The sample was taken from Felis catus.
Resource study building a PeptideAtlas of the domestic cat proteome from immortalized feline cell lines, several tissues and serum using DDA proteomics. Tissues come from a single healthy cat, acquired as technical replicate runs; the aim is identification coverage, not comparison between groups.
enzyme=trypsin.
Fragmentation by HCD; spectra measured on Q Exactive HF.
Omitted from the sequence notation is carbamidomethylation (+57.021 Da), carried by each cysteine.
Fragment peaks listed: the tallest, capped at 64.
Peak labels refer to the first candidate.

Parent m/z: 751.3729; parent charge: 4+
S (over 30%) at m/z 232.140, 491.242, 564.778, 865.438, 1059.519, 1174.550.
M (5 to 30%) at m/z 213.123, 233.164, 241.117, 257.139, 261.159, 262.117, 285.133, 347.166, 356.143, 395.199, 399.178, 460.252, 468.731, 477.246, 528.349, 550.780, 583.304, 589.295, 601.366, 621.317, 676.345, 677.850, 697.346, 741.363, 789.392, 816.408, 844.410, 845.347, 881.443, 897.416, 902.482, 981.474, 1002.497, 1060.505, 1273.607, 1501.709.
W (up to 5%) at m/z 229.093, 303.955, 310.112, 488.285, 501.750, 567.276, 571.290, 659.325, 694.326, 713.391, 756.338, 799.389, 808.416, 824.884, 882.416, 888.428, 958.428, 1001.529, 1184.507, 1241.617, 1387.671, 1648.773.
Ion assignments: 232.14 y2 +GR; 347.17 y3 +D; 460.25 y4 +L; 589.30 y5 +E; 865.44 y7 +LY; 1002.50 y8 +H; 501.75 y8^2; 1059.52 y9 +G; 1174.55 y10 +D; 1273.61 y11 +V; 1387.67 y12 +N; 694.33 y12^2; 1501.71 y13 +N; 1648.77 y14 +F; 824.88 y14^2; 881.44 y15^2 +L; 241.12 b2 +[+26.0157]-VD; 356.14 b3 +D; 583.30 b5 +KV; 697.35 b6 +N; 844.41 b7 +F; 981.47 b8 +H; 491.24 b8^2; 564.78 b9^2 +F; 1241.62 b10 +I; 621.32 b10^2; 677.85 b11^2 +L; 808.42 b13^2 +FN; 571.29 y5-H2O; 1060.51 b18-H2O^2; 213.12 a2; 229.09 NN internal; 233.16 FI-CO internal; 257.14 FH-CO internal; 261.16 FI internal; 262.12 NF internal; 285.13 FH internal; 310.11 DGH internal; 399.18 NFH internal; 488.29 ILFN internal
Top candidate: [+26.0157]-VDDKVNFHFILFNNVDGHLYELDGR
Reliability: strong
Modified residues: an acetaldehyde adduct on the N-terminus; Calculated monoisotopic mass: 3001.4723 Da; Error: -3.2 ppm; Cleavages seen: 20 of 24; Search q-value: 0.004; Protein: Ubiquitin carboxyl-terminal hydrolase (UCHL1, A0ABI7ZPN9); Protein positions: 278-302; Protein's organism: Felis catus; Residues whose order the peaks leave open: V1-D2, K4-V5, L19-Y20, G24-R25